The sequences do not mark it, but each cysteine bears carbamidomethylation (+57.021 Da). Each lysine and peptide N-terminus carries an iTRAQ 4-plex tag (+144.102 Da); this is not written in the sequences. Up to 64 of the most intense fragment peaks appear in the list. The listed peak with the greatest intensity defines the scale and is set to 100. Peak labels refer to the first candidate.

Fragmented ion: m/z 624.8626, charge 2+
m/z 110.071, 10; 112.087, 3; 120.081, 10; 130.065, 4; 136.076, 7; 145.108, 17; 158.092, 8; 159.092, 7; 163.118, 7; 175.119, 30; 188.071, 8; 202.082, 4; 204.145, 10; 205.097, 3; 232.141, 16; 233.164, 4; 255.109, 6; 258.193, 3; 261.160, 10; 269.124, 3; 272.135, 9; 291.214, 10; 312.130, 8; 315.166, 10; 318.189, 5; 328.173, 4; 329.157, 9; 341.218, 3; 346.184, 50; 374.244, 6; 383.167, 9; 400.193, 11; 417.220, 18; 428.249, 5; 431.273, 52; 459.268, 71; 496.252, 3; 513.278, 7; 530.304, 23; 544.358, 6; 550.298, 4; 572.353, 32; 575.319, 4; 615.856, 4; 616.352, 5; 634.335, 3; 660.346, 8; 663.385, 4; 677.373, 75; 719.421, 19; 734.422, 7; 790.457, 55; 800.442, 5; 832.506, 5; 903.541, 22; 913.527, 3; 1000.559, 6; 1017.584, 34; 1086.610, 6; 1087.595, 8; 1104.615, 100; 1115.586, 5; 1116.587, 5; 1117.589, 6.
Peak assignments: 112.09 = Imm-R-17; 120.08 = Imm-F; 145.11 = whole tag; 158.09 = y1-17; 175.12 = y1; 204.15 = a1; 232.14 = b1; 233.16 = internal IF-28; 261.16 = internal IF; 272.14 = y2-17; 318.19 = a2; 328.17 = b2-18; 329.16 = b2-17; 341.22 = internal NLI; 346.18 = b2; 374.24 = internal LIF; 400.19 = y4-17; 417.22 = y4; 431.27 = a3; 459.27 = b3; 513.28 = y5-17; 530.30 = y5; 544.36 = a4; 572.35 = b4; 615.86 = parent-18^2; 616.35 = parent-17^2; 660.35 = y6-17; 677.37 = y6; 719.42 = b5; 790.46 = y7; 832.51 = b6; 903.54 = b7; 1000.56 = y9-17; 1017.58 = y9
Plausible peptides:
1. SNLIFLAGNR, confident, 99%
Elemental formula: C53[13C]3H93N16[15N]O15
Calculated monoisotopic mass: 1247.7108 Da

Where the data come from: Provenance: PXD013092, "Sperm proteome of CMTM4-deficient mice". Origin (species): Mus musculus. Sample details: material: sperm; itraq mix: Cmtm4 knockout and wild type. The protease used was trypsin. The experiment used Q Exactive as its mass spectrometer.